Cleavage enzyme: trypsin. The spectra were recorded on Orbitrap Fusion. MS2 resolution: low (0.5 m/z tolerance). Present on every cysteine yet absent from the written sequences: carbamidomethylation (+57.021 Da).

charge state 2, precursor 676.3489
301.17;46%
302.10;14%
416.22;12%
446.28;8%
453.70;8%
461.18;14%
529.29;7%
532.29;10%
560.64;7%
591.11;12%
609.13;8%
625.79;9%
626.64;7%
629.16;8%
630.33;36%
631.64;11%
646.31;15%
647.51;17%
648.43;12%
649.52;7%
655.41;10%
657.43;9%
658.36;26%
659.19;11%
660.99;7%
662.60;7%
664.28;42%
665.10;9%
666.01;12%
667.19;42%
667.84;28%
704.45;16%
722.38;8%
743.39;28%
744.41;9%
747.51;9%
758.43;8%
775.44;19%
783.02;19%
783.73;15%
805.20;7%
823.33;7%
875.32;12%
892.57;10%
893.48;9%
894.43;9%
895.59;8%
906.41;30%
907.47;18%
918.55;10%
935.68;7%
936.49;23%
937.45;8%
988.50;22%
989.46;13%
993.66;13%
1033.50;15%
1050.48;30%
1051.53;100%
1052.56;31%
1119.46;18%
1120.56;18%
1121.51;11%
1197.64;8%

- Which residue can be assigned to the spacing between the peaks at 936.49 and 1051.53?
  The interval measures 115.04 and matches aspartate (D), residue mass 115.03.

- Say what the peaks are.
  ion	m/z
y(3)+	301.17
b(3)+	302.10
y(4)+	416.22
b(5)+	446.28
y(8)++	453.70
y(5)+	529.29
b(6)+	609.13
y(6)+	630.33
p-H2O++	667.19
b(7)+	722.38
y(7)+	743.39
y(7)+ 13C	744.41
b(8)+	823.33
y(8)+	906.41
y(8)+ 13C	907.47
b(9)+	936.49
b(9)+ 13C	937.45
b(10)-H2O+ or y(10)-NH3+	1033.50
y(10)+	1050.48
b(10)+	1051.53
b(10)+ 13C	1052.56
a(11)+	1120.56
y(11)+	1197.64

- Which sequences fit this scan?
  - GPFGSYITLDPGK (99%)